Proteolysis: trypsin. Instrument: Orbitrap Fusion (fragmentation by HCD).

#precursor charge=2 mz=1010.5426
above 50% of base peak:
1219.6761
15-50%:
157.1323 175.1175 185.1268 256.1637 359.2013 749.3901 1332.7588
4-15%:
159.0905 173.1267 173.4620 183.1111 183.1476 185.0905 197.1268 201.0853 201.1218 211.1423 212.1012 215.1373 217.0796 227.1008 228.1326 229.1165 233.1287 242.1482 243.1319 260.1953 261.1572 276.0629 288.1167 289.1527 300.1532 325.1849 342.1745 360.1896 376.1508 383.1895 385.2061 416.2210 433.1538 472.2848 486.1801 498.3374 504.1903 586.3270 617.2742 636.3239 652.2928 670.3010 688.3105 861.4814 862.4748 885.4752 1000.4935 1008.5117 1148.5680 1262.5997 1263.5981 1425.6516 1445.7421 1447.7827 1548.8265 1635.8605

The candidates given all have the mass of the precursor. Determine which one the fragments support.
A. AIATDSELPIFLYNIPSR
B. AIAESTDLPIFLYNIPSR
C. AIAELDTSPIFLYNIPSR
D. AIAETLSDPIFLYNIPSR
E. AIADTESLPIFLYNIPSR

Option B. Matches among the b and y ions: 12 for A, 15 for B, 11 for C, 11 for D and 12 for E.

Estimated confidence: 0.99
Ion assignments: 157.1323 (a2); 175.1175 (y1); 183.1476 (internal LP-28); 185.0905 (internal PS); 185.1268 (b2); 201.0853 (internal AE); 201.1218 (internal DL-28); 211.1423 (internal LP); 217.0796 (internal ES); 228.1326 (internal NI); 229.1165 (internal DL); 256.1637 (b3); 261.1572 (internal IF); 288.1167 (internal AES); 325.1849 (internal NIP); 342.1745 (y3-17); 359.2013 (y3); 385.2061 (b4); 433.1538 (internal ESTD); 472.2848 (y4); 586.3270 (y5); 670.3010 (b7-18); 688.3105 (b7); 749.3901 (y6); 862.4748 (y7); 1219.6761 (y10); 1332.7588 (y11); 1447.7827 (y12); 1548.8265 (y13); 1635.8605 (y14)